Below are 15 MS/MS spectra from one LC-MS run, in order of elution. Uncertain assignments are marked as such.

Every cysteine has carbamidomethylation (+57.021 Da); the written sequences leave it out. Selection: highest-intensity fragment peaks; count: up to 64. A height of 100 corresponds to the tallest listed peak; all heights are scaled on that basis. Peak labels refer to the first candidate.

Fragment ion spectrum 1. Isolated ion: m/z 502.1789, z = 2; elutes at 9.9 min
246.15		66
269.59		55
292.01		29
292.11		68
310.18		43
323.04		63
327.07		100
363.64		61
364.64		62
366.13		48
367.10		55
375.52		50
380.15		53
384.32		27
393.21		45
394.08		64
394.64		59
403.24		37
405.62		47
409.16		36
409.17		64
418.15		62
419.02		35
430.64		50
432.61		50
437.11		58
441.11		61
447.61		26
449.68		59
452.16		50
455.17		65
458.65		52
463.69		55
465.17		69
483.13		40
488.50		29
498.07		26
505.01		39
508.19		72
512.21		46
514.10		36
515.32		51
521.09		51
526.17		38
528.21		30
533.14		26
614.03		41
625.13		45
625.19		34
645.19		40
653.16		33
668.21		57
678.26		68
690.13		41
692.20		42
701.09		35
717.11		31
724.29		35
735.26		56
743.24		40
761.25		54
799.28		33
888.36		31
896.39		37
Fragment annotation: no ion series assigned
Sequence: no peptide assigned

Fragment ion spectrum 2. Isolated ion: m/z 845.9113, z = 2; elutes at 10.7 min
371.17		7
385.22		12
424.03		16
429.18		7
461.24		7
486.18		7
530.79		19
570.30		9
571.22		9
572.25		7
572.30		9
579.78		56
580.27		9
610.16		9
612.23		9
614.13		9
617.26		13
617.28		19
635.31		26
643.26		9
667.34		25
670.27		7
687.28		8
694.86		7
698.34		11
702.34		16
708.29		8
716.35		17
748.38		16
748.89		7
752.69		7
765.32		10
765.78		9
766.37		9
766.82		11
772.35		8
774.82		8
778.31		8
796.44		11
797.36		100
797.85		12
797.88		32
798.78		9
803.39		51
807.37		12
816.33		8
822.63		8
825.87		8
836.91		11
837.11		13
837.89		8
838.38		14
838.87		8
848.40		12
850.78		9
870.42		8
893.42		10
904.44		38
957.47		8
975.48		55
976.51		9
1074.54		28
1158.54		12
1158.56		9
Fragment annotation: no ion series assigned
Sequence: not identified

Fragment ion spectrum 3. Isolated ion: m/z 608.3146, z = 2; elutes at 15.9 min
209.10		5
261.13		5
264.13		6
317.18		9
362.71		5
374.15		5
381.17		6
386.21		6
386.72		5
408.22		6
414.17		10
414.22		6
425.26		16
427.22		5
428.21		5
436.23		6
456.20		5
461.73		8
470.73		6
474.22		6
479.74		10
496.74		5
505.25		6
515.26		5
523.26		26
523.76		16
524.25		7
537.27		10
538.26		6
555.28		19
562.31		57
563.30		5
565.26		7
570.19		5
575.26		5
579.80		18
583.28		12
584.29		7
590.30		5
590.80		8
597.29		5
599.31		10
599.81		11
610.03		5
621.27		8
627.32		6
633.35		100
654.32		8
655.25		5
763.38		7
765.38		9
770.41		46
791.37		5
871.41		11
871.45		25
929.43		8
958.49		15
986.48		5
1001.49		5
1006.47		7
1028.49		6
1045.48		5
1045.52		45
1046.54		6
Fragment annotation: no ion series assigned
Sequence: not identified

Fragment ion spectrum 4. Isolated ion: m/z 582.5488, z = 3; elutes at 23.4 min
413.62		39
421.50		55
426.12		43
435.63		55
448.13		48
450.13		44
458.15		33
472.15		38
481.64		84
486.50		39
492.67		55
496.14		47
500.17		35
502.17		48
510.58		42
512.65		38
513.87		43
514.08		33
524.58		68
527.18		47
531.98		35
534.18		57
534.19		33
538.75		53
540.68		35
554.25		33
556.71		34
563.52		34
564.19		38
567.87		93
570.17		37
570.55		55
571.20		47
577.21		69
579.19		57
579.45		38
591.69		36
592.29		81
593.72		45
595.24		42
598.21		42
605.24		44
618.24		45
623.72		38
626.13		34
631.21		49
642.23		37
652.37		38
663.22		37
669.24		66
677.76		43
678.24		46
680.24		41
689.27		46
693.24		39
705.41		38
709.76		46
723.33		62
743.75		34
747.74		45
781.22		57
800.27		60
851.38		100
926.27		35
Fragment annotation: no ion series assigned
Sequence: no reliable match

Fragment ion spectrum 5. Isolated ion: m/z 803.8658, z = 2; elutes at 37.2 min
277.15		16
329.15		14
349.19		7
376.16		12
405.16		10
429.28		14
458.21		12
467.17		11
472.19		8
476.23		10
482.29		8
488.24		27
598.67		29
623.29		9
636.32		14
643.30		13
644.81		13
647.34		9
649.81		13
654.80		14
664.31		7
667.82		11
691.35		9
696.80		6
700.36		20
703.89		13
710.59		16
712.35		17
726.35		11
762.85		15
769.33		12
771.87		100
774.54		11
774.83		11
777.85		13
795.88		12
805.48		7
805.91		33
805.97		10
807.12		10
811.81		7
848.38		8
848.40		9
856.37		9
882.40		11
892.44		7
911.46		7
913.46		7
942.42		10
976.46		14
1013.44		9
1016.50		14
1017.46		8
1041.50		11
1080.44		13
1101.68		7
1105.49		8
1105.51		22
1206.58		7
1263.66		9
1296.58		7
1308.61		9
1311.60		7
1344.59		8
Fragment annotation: no ion series assigned
Sequence: not identified

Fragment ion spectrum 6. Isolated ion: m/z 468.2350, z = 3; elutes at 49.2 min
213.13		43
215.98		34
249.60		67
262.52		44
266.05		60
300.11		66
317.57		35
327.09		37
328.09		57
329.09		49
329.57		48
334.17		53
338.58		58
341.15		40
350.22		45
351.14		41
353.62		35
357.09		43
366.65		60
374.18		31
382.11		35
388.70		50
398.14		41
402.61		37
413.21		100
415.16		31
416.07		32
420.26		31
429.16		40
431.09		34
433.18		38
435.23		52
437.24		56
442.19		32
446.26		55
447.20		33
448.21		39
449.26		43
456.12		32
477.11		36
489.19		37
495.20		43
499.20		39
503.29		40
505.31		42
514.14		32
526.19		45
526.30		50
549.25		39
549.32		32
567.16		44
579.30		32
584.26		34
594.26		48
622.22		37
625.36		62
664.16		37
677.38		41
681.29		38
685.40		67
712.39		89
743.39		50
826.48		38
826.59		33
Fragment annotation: no ion series assigned
Sequence: no confident match

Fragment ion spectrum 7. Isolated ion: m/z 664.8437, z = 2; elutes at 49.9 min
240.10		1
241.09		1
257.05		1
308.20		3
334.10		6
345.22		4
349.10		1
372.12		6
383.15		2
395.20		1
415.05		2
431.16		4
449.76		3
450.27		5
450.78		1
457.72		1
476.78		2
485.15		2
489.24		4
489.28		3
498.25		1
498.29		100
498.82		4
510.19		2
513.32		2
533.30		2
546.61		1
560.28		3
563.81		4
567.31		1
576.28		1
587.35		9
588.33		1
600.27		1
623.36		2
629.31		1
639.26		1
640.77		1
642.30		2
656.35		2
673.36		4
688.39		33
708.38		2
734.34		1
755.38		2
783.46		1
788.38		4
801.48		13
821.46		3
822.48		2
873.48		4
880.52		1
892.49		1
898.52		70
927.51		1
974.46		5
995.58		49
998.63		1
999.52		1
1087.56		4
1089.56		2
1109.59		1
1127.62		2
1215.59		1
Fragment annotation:
489.24  y4
560.28  y5
673.36  y6
788.38  y7
974.46  y8
1087.56  y9
656.35  b5
Sequence: LQLWDIAGQER
Probability: 85%

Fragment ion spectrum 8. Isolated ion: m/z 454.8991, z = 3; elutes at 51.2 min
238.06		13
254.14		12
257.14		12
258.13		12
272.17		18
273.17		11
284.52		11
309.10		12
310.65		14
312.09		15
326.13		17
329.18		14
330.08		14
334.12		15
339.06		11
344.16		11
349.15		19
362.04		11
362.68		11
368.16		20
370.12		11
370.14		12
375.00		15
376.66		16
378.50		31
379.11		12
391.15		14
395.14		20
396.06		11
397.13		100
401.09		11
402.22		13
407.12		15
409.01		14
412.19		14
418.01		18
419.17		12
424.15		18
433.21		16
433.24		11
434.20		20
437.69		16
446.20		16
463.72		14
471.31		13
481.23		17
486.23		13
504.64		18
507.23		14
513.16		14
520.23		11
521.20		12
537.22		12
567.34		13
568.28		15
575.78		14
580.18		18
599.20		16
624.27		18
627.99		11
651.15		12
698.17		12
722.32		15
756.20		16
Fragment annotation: no ion series assigned
Sequence: unassigned

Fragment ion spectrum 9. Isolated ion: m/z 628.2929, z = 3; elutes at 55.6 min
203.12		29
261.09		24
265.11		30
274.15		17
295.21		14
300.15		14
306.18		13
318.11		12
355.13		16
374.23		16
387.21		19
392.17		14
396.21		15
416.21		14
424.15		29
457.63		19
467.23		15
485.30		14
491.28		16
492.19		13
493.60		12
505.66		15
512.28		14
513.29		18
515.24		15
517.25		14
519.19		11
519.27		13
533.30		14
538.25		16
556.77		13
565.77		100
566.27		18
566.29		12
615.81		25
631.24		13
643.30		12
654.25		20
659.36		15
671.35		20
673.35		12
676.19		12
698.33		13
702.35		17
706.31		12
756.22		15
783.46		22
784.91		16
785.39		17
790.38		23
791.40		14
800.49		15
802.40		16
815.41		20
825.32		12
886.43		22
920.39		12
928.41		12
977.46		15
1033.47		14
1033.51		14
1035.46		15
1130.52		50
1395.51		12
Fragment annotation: no ion series assigned
Sequence: no peptide assigned

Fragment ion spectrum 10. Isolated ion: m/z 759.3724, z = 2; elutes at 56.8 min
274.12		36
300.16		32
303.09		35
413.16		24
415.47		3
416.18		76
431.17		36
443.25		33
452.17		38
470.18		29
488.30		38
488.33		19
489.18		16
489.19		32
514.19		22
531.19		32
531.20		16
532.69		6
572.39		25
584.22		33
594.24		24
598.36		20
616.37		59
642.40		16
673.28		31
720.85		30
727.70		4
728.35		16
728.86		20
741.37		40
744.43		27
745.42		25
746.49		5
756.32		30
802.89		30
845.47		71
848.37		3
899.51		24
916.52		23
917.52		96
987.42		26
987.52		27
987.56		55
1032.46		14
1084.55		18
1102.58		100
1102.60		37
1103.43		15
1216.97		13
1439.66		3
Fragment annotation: no ion series assigned
Sequence: no reliable match

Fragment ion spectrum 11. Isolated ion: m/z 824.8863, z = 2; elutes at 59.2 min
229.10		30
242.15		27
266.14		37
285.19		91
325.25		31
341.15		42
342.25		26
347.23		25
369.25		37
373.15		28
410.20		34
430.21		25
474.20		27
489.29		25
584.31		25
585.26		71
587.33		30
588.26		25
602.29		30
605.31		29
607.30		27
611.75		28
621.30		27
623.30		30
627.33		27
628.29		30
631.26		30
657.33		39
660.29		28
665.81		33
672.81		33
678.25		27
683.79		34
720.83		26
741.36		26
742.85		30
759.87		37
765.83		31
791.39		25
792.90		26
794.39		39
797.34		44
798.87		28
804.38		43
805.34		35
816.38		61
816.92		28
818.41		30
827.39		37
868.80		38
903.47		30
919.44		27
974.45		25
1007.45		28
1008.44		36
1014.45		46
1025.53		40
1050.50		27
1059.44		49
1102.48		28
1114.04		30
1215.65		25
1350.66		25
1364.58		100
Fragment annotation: no ion series assigned
Sequence: no peptide assigned

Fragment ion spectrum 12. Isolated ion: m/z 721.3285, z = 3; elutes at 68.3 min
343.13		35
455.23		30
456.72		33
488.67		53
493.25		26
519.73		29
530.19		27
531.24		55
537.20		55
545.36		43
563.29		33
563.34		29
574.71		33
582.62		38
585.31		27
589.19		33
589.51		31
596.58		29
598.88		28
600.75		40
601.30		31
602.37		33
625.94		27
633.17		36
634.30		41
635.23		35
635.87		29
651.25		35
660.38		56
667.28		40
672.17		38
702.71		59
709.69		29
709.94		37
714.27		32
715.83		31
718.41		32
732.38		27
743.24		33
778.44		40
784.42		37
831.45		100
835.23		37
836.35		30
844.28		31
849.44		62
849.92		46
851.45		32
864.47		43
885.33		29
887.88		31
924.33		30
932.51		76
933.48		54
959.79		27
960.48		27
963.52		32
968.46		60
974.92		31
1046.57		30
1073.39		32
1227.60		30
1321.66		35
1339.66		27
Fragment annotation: no ion series assigned
Sequence: not identified

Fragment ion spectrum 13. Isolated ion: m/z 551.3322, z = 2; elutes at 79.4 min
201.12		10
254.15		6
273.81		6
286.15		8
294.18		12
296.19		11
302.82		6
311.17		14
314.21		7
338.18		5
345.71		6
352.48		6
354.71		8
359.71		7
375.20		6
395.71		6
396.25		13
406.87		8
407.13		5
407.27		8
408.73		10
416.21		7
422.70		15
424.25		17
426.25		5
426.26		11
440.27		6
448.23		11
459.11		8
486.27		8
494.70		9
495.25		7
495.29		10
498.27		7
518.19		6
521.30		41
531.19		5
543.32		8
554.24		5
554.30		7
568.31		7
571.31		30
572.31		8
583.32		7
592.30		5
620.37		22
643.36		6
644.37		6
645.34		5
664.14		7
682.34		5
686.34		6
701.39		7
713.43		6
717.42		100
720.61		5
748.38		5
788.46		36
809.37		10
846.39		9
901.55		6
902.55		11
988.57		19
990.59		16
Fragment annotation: no ion series assigned
Sequence: no peptide assigned

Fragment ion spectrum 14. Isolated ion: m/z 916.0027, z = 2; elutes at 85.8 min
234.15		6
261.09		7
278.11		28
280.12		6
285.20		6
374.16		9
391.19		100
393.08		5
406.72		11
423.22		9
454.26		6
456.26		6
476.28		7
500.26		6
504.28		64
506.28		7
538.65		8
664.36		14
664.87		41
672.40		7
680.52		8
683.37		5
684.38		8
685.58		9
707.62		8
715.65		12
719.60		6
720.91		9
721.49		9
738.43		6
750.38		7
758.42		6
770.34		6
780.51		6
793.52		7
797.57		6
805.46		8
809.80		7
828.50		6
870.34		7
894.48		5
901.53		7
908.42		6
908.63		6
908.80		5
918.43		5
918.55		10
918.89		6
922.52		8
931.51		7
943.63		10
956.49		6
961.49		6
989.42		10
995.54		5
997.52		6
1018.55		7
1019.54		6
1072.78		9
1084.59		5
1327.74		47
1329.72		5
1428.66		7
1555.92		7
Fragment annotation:
931.51  y8
1018.55  y9
1327.74  y12
720.91  y13^2
278.11  b2
391.19  b3
504.28  b4
261.09  b2-NH3
683.37  b6-NH3
997.52  b9-H2O
476.28  a4
Sequence: YNIIPVLSDILQESVK
Probability: 55%

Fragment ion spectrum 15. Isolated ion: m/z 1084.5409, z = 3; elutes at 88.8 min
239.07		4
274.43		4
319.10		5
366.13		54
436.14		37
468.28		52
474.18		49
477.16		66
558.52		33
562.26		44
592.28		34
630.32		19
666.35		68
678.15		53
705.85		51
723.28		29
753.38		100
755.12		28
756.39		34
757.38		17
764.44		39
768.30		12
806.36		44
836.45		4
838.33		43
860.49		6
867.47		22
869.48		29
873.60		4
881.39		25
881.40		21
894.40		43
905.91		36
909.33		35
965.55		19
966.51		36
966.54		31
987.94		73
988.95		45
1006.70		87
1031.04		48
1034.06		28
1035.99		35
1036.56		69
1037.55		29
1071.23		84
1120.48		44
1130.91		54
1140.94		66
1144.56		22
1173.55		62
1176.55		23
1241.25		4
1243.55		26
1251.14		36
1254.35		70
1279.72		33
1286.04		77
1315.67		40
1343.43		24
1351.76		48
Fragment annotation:
666.35  y6
753.38  y7
965.55  y9
1036.56  y10
881.39  b7
1243.55  b10
1315.67  y24-NH3^2
Sequence: MTQIMFETFNVPAMYVAIQAVLSLYASGR
Probability: 60%

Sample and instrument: Conditions of this sample: organism: Macaca fascicularis; material: sperm. The sample was digested using trypsin. Measured on timsTOF Pro.